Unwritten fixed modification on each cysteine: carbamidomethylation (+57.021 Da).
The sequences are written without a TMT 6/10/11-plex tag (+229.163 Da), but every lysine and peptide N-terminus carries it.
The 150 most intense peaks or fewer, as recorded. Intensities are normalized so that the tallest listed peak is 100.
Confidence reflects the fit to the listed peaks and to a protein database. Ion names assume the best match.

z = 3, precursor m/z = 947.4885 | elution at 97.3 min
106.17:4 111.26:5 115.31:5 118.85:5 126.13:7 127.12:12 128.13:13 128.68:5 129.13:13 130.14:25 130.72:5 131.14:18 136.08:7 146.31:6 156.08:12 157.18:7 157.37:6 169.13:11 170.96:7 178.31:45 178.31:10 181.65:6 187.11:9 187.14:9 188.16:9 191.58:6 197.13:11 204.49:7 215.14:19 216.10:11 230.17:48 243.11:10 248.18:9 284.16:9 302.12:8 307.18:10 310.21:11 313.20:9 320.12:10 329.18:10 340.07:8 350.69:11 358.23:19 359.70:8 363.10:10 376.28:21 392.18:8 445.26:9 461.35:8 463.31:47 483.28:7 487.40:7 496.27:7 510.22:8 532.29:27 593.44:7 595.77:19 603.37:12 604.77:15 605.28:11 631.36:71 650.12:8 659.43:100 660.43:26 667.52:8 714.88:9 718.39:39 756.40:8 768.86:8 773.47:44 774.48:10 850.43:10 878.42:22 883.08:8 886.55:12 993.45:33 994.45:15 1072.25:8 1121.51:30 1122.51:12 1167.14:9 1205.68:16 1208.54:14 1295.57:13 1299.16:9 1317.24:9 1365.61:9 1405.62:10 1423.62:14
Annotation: 376.28 = y1 +K | 463.31 = y2 +S | 659.43 = y4 +PV | 773.47 = y5 +N | 886.55 = y6 +L | 1205.68 = y9 +SMT | 358.23 = b1 +Q | 445.26 = b2 +S | 532.29 = b3 +S | 631.36 = b4 +V | 718.39 = b5 +S | 878.42 = b6 +C | 993.45 = b7 +D | 1121.51 = b8 +Q | 1208.54 = b9 +S | 1295.57 = b10 +S | 1423.62 = b11 +Q | 1405.62 = b11-18 | 603.37 = a4 | 850.43 = a6 | 169.13 = int. PV-28 | 187.11 = int. SV | 187.14 = int. TL-28 | 197.13 = int. PV | 215.14 = int. TL | 216.10 = int. QS | 284.16 = int. PVS | 302.12 = int. SMT-18 | 320.12 = int. SMT | 329.18 = int. SQL | 363.10 = int. SCD | 230.17 = cleaved tag | 126.13 = reporter ion | 127.12 = reporter ion | 128.13 = reporter ion | 129.13 = reporter ion | 130.14 = reporter ion | 131.14 = reporter ion | 660.43 = y4 M+1 | 774.48 = y5 M+1 | 994.45 = b7 M+1 | 1122.51 = b8 M+1
Putative peptide: QSSVSCDQSSQLVSMTLNPVSK
Estimated confidence: 0.99
PTMs: only the fixed ones
Precursor error: -0.9 ppm
Matched intensity: 67%
Bond coverage: 17 of 21
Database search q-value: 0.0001
Source protein: Polymeric immunoglobulin receptor (Pigr, O70570)
Species: Mus musculus

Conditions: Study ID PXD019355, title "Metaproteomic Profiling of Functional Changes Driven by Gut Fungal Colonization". The sample analysed here came from Mus musculus. Sample details: material: jejunal tissue. Proteolysis: trypsin. Fragmentation by HCD; spectra measured on Orbitrap Fusion Lumos.